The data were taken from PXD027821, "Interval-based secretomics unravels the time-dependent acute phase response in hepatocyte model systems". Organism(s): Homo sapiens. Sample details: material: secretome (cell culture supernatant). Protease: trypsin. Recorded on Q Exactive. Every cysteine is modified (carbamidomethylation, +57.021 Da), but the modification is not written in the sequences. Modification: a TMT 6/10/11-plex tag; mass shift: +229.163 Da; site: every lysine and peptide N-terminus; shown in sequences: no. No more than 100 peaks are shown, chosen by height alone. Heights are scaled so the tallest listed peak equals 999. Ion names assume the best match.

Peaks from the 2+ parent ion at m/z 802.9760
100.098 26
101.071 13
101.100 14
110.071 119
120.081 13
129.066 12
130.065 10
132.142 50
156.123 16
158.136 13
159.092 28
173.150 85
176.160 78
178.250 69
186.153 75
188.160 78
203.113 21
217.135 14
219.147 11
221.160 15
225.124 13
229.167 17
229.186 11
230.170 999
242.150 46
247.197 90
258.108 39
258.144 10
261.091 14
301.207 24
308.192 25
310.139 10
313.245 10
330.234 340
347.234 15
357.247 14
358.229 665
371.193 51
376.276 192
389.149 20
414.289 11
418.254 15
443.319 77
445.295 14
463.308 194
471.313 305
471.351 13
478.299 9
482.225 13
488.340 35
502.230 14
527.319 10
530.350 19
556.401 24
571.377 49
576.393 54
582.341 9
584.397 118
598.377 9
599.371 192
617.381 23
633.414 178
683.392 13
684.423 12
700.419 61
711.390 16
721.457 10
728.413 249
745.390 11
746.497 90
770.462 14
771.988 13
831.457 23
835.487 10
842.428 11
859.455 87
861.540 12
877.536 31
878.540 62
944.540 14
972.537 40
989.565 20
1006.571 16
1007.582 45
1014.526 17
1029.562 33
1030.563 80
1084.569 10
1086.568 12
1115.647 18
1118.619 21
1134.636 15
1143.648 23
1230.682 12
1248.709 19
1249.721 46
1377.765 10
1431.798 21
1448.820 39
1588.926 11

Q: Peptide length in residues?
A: Its length is 10 residues.

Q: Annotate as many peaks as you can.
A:
imm Q 101.071
tag ion 230.170
int LQ 242.150
int QE 258.108
int GLS 258.144
int EM 261.091
a1 330.234
b1 358.229
int LQE 371.193
y1 376.276
int QEM 389.149
a2 443.319
y2-H2O 445.295
y2 463.308
b2 471.313
int LQEM 502.230
a3 571.377
y3 576.393
b3-NH3 582.341
b3 599.371
y4 633.414
a4 700.419
b4-NH3 711.390
b4 728.413
y5 746.497
a5 831.457
b5-NH3 842.428
b5 859.455
y6 877.536
a6 944.540
b6 972.537
y7 1006.571
b7 1029.562
y8 1134.636

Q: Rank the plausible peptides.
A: QLQEMLGLSK
Est. probability: 99%
Other candidates: nothing close